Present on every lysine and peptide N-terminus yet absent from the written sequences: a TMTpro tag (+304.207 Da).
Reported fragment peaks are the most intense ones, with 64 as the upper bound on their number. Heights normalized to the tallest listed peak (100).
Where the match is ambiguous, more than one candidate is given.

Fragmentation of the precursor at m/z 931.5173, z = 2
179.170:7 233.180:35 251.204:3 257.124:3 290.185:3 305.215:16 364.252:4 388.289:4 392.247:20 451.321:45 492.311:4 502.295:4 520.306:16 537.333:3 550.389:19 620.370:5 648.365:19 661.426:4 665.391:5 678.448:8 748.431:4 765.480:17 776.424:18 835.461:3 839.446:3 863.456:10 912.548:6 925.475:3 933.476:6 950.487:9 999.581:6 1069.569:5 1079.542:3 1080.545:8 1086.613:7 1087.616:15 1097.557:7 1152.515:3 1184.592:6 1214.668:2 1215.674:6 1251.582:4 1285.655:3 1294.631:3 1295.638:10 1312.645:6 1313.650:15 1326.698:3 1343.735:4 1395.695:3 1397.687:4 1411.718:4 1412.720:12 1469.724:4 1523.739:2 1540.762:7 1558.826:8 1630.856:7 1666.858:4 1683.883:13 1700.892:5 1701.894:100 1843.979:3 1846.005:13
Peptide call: SQQQSSFSQVK [0.99]
PTMs: only the fixed ones
Chemical formula: C68[13C]14H134N18[15N]4O26
Share of listed intensity explained: 46%
Peak annotations: int QQ at 257.12, cleaved tag at 305.22, a1 at 364.25, b1 at 392.25, y1 at 451.32, a2 at 492.31, b2-H2O at 502.30, b2 at 520.31, y2 at 550.39, a3 at 620.37, b3 at 648.37, y3-NH3 at 661.43, y3 at 678.45, a4 at 748.43, y4 at 765.48, b4 at 776.42, a5 at 835.46, b5 at 863.46, y5 at 912.55, b6 at 950.49, y6 at 999.58, a7 at 1069.57, b7-H2O at 1079.54, y7 at 1086.61, b7 at 1097.56, b8 at 1184.59, y8 at 1214.67, b9-H2O at 1294.63, b9 at 1312.65, b10 at 1411.72

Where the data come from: The origin of the sample is Mus musculus. Recorded for this sample: strain: C57BL/6J; genotype: wild type; mixed in run: ages 6, 15, 24 and 30 months. For digestion, trypsin was used. Acquired on Orbitrap Fusion Lumos.